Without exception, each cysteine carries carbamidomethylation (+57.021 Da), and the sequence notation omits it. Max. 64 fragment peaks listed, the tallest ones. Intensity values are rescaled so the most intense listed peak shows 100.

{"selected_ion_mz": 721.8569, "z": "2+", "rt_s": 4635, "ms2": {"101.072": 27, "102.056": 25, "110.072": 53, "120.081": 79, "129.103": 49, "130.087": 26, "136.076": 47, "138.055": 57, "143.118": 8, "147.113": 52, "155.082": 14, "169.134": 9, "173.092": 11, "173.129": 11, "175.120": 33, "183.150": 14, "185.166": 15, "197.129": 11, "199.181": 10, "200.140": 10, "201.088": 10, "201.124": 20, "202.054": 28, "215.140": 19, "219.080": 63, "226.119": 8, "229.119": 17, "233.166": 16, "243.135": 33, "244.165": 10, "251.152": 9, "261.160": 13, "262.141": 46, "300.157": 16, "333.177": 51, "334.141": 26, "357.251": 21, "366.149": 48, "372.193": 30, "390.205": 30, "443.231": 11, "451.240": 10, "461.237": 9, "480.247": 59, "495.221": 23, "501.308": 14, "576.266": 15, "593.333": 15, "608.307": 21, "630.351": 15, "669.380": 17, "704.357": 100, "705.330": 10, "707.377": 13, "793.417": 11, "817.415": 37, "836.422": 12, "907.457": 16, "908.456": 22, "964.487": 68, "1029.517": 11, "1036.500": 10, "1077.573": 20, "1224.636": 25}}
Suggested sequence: AM[Oxidation]FIFLSNAGAER - 90%
Elemental formula: C64H99N17O19S; Calculated monoisotopic mass: 1441.7024 Da; Bonds covered: 5 of 12; From protein: Torsin-1A (TOR1A, O14656); Position in protein: 201-213; Observed mass: 1441.699 Da; Order not shown by the fragments: A1-M2, L6-E12
Peak identities: 120.081 F immonium; 964.487 y_9; 219.080 b_2; 366.149 b_3; 817.415 y_8; 175.120 y_1; 1224.636 y_11; 102.056 E immonium; 1077.573 y_10; 155.082 b_2-CH4SO

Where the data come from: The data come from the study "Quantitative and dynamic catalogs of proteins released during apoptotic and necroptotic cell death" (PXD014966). Species sampled: Homo sapiens. Recorded for this sample: time: 7 h; method: label-free. Digest: trypsin. Fragmentation was carried out by HCD.